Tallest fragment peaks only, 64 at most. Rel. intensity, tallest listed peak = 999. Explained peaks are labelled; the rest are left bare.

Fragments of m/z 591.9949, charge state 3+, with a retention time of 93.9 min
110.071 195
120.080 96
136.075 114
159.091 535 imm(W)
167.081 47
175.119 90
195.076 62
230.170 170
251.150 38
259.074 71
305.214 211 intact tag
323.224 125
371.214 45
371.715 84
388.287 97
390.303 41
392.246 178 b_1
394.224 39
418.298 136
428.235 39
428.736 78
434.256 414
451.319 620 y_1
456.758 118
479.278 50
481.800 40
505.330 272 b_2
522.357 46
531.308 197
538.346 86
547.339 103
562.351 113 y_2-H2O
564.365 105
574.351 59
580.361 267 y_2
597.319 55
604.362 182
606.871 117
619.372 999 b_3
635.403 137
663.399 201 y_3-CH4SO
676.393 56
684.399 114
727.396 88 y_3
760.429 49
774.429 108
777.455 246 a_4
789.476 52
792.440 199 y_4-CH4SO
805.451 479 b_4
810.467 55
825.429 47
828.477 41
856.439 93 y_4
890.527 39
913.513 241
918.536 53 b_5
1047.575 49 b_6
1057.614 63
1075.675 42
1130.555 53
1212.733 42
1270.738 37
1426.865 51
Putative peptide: [TMTpro]-SLNWLEM[Oxidation]EK[TMTpro], 99%
Modified residues: a TMTpro tag on the N-terminus, oxidation on M7 and a TMTpro tag on K9
Chemical formula: C67[13C]14H130N14[15N]4O23S
Calculated monoisotopic mass: 1772.9628 Da
Bonds covered: 8 of 8
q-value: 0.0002
Protein match: Proteasome assembly chaperone 2 (Psmg2, Q9EST4)
Taxon: Mus musculus
Stretches of unproven order: none

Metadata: The origin of the sample is Mus musculus. Conditions of this sample: material: chondrocytes; extract: total protein (unenriched); fraction: 10. The proteins had been digested by trypsin. Recorded on Orbitrap Fusion Lumos.